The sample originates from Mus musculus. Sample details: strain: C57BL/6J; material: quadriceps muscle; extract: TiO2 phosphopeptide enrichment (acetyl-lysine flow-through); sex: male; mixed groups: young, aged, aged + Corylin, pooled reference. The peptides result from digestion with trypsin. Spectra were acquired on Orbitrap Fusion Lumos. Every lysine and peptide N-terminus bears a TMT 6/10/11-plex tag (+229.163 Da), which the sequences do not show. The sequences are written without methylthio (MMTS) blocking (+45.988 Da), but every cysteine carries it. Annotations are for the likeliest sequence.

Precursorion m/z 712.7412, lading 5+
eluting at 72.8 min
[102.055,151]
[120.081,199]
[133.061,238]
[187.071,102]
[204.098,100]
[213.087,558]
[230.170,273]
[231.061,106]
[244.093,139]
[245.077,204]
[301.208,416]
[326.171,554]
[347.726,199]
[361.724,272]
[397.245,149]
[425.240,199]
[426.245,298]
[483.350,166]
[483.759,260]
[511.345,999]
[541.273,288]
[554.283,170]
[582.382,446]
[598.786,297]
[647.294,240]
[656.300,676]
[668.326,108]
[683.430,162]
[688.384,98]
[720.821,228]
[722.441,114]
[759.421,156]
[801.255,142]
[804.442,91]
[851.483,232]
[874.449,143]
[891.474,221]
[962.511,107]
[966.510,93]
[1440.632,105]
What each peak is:
| m/z | ion |
|---|---|
| 133.06 | y1 |
| 204.10 | y2 |
| 804.44 | y5 |
| 891.47 | y6 |
| 962.51 | y7 |
| 301.21 | b1 |
| 511.35 | b3 |
| 582.38 | b4 |
| 683.43 | b5 |
| 851.48 | b7 |
| 966.51 | b8 |
| 1440.63 | b12 |
| 187.07 | y2-NH3 |
| 874.45 | y6-NH3 |
| 668.33 | y10-H2O++ |
| 722.44 | b6-H2O |
| 483.35 | a3 |
| 213.09 | internal PD |
| 231.06 | internal DD |
| 244.09 | internal EN |
| 245.08 | internal DE |
| 326.17 | internal EVP |
| 425.24 | internal VPDL |
| 554.28 | internal PDLVE |
| 688.38 | internal SKNE |
| 102.06 | immonium E |
| 120.08 | immonium F |
| 230.17 | intact tag |
Candidates:
1. APLATGE(-18.01)DDDDEVPDLVENFDEASKNEAN: very weak, 15%
2. APLAT(-18.01)GEDDDDEVPDLVENFDEASKNEAN: very weak, 15%